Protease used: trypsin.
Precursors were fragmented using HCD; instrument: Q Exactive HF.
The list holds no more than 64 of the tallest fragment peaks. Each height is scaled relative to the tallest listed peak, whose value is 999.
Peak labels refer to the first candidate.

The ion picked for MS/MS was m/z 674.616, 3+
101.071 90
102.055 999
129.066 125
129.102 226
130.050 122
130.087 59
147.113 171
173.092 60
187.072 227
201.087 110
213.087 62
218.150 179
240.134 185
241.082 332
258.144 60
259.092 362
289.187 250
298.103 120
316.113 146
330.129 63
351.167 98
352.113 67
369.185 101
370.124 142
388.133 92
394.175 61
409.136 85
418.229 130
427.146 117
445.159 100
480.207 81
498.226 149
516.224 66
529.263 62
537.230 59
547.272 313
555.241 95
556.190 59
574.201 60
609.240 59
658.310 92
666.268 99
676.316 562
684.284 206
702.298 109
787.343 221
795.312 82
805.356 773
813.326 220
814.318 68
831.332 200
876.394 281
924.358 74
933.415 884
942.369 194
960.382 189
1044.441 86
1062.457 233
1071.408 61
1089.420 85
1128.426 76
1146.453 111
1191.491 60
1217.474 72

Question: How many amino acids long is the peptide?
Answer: Number of residues: 18.

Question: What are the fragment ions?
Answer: 147.113: y1 +K | 218.150: y2 +A | 289.187: y3 +A | 418.229: y4 +E | 547.272: y5 +E | 676.316: y6 +E | 805.356: y7 +E | 876.394: y8 +A | 933.415: y9 +G | 1062.457: y10 +E | 1191.491: y11 +E | 258.144: b2 +EK | 516.224: b4 +EE | 702.298: b6 +GE | 831.332: b7 +E | 960.382: b8 +E | 1089.420: b9 +E | 1146.453: b10 +G | 1217.474: b11 +A | 609.240: b11^2 | 129.102: y1-H2O | 130.087: y1-NH3 | 529.263: y5-H2O | 658.310: y6-H2O | 787.343: y7-H2O | 394.175: y7-H2O^2 | 1044.441: y10-H2O | 240.134: b2-H2O | 498.226: b4-H2O | 555.241: b5-H2O | 684.284: b6-H2O | 813.326: b7-H2O | 814.318: b7-NH3 | 942.369: b8-H2O | 1071.408: b9-H2O | 1128.426: b10-H2O | 102.055: a1 | 101.071: int. GA-CO | 129.066: int. GA | 173.092: int. AE-CO | 187.072: int. EG | 201.087: int. AE | 241.082: int. EE-H2O | 259.092: int. EE | 298.103: int. EEG-H2O | 316.113: int. EEG | 330.129: int. AEE | 370.124: int. EEE-H2O | 388.133: int. EEE | 445.159: int. EEGE

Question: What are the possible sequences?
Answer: EKEEGEEEEGAEEEEAAK 99%

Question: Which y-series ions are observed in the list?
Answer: y1, y2, y3, y4, y5, y6, y7, y8, y9, y10 and y11.

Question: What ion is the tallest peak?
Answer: m/z 102.055: a1, the first residue (E), charge 1+, minus CO.

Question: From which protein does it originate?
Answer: Neurofilament light polypeptide (Nefl, P08551), residues 483 to 500.